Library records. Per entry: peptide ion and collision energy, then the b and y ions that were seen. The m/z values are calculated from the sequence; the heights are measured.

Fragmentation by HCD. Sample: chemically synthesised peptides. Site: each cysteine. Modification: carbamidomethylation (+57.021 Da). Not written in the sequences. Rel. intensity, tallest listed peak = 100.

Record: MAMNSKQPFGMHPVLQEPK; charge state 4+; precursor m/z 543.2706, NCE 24
147.113:7 y1
203.085:27 b2
244.166:16 y2
396.181:9 b7++
405.740:15 y7++
460.576:18 y12+++
474.269:4 y8++
503.262:3 y13+++
545.961:4 y14+++
568.300:9 y10++
612.986:23 y16+++
641.834:7 y11++
656.666:92 y17+++
663.295:10 b6
675.323:11 b18+++
680.345:100 y18+++
690.361:55 y12++
754.390:6 y13++
791.354:5 b7
810.472:8 y7

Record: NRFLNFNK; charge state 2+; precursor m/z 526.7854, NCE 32
147.113:39 y1
261.156:37 y2
266.156:1 b4++
271.151:17 b2
323.177:6 b5++
396.711:5 b6++
408.224:12 y3
418.220:15 b3
453.733:1 b7++
469.764:2 y7++
522.267:11 y4
531.304:42 b4
635.351:4 y5
645.347:100 b5
782.420:8 y6
792.415:62 b6
906.458:49 b7

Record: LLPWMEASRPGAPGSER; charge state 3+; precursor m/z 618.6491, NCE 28
175.119:3 y1
227.175:10 b2
273.138:1 y5++
385.693:1 y8++
463.744:1 y9++
507.260:4 y10++
542.778:12 y11++
542.784:12 b9++
545.268:2 y5
607.300:25 y12++
672.820:88 y13++
673.326:50 y7
765.860:44 y14++
770.379:6 y8
770.391:6 b6
814.386:100 y15++
870.928:1 y16++

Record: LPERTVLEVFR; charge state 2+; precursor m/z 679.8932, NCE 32
175.119:100 y1
211.144:11 b2
322.187:13 y2
340.187:5 b3
348.706:2 b6++
405.248:3 b7++
421.256:65 y3
469.769:18 b8++
496.288:19 b4
510.303:83 y8++
519.303:7 b9++
550.298:14 y4
574.825:10 y9++
592.837:3 b10++
597.336:5 b5
623.351:37 y10++
663.382:28 y5
696.404:10 b6
762.451:20 y6
809.488:13 b7
863.499:41 y7
938.531:68 b8
1019.600:2 y8
1037.599:32 b9
1148.642:1 y9
1184.667:28 b10

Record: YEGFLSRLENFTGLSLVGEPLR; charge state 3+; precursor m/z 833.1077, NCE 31
175.119:16 y1
293.113:17 b2
350.135:11 b3
385.256:29 y3
514.298:12 y4
571.320:100 y5
605.299:9 b10++
670.388:79 y6
678.833:4 b11++
729.357:10 b12++
757.867:10 b13++
783.472:34 y7
814.409:5 b14++
853.420:6 b7
857.925:7 b15++
870.504:54 y8
914.467:6 b16++
944.518:16 y17++
983.588:7 y9
1001.060:11 y18++
1040.610:26 y10
1095.547:18 b9
1103.105:24 y20++
1141.658:11 y11
1167.626:6 y21++
1209.590:9 b10
1514.727:10 b13

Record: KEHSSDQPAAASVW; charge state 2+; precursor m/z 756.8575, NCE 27
205.097:66 y1
258.145:4 b2
304.166:38 y2
391.198:6 y3
395.204:8 b3
406.680:3 b7++
455.207:9 b8++
462.235:7 y4
482.236:8 b4
490.725:51 b9++
526.244:91 b10++
533.272:3 y5
561.762:91 b11++
569.268:2 b5
605.278:100 b12++
628.289:1 y12++
654.813:48 b13++
684.295:16 b6
701.362:16 y7
812.353:42 b7
829.420:2 y8
909.406:2 b8
980.443:22 b9
1031.479:1 y10
1051.480:26 b10
1122.517:28 b11
1209.549:21 b12
1255.570:2 y12
1308.618:10 b13

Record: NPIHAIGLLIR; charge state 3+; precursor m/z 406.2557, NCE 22
144.605:1 y2++
175.119:7 y1
201.147:17 y3++
212.103:1 b2
231.627:2 b4++
257.689:10 y4++
267.145:3 b5++
286.200:8 y5++
288.203:42 y2
323.687:3 b6++
325.187:1 b3
342.742:3 y6++
352.198:4 b7++
378.261:1 y7++
401.287:81 y3
408.740:1 b8++
446.790:21 y8++
462.246:5 b4
503.332:16 y9++
514.371:14 y4
533.283:14 b5
551.858:43 y10++
571.393:100 y5
646.367:4 b6
684.477:7 y6
703.389:8 b7
755.514:8 y7
816.473:3 b8
892.573:2 y8

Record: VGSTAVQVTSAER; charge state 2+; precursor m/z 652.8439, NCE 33
157.097:12 b2
175.119:11 y1
244.129:7 b3
304.162:3 y2
345.177:2 b4
375.199:5 y3
395.706:1 y7++
416.214:18 b5
445.241:1 y8++
462.231:15 y4
515.282:3 b6
531.283:1 y10++
563.278:47 y5
643.341:3 b7
662.347:49 y6
742.409:1 b8
790.405:100 y7
889.474:69 y8
960.511:35 y9
1001.526:1 b11
1061.559:9 y10
1130.569:1 b12
1148.591:5 y11
1205.612:10 y12

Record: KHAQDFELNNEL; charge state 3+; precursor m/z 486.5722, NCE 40
132.102:100 y1
233.132:2 b4++
261.145:1 y2
266.161:24 b2
290.646:11 b5++
337.198:13 b3
364.180:19 b6++
428.701:26 b7++
465.257:10 b4
485.243:8 b8++
542.265:6 b9++
580.284:23 b5
665.307:1 y11++
727.352:15 b6
856.395:39 b7
969.479:11 b8
1083.522:6 b9

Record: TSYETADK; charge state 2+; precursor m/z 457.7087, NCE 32
147.113:25 y1
189.087:45 b2
262.140:39 y2
333.177:13 y3
434.225:50 y4
563.267:46 y5
726.330:100 y6
813.362:39 y7

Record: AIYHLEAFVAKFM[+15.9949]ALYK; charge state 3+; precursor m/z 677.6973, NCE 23
147.113:26 y1
185.128:31 b2
310.176:11 y2
348.192:6 b3
394.704:6 y6++
485.251:18 b4
494.270:23 y8++
543.804:9 y9++
558.298:6 b10++
598.335:11 b5
617.339:9 y10++
652.857:9 y11++
717.378:28 y12++
769.397:27 b13++
773.921:60 y13++
788.401:35 y6
798.414:20 b7
804.916:10 b14++
842.450:74 y14++
861.458:22 b15++
916.496:19 y7
923.982:100 y15++
942.990:20 b16++
945.483:28 b8
987.533:32 y8
1044.551:21 b9
1115.588:9 b10

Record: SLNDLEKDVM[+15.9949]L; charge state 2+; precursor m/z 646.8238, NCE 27
132.102:20 y1
201.123:78 b2
279.137:85 y2
315.166:17 b3
378.206:10 y3
430.193:40 b4
458.225:11 b8++
493.233:4 y4
507.759:10 b9++
543.277:15 b5
546.766:12 y9++
581.276:33 b10++
603.308:7 y10++
621.328:34 y5
672.320:12 b6
750.370:76 y6
863.454:41 y7
915.442:38 b8
978.481:50 y8
1014.510:94 b9
1092.524:100 y9
1161.546:15 b10

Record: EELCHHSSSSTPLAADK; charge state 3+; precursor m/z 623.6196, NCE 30
147.113:27 y1
259.092:32 b2
262.140:28 y2
307.679:39 y6++
333.177:21 y3
358.203:5 y7++
372.177:3 b3
403.666:7 b6++
404.214:25 y4
447.182:7 b7++
490.698:6 b8++
517.298:10 y5
534.214:6 b9++
577.730:4 b10++
600.796:13 y12++
614.351:100 y6
628.254:9 b11++
669.326:24 y13++
676.780:3 b12++
715.398:12 y7
733.322:9 b13++
749.341:27 y14++
768.841:3 b14++
802.430:16 y8
805.883:38 y15++
861.873:3 b16++
870.404:4 y16++
889.463:16 y9
976.495:13 y10
1063.527:11 y11
1200.585:4 y12

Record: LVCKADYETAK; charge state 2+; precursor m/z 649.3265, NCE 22
147.113:8 y1
213.160:12 b2
218.150:4 y2
319.198:11 y3
373.190:15 b3
501.285:4 b4
543.250:100 y9++
572.323:4 b5
592.784:19 y10++
611.304:15 y5
687.349:11 b6
726.330:12 y6
797.368:31 y7
925.463:15 y8
979.455:8 b8
1085.493:32 y9
1151.540:7 b10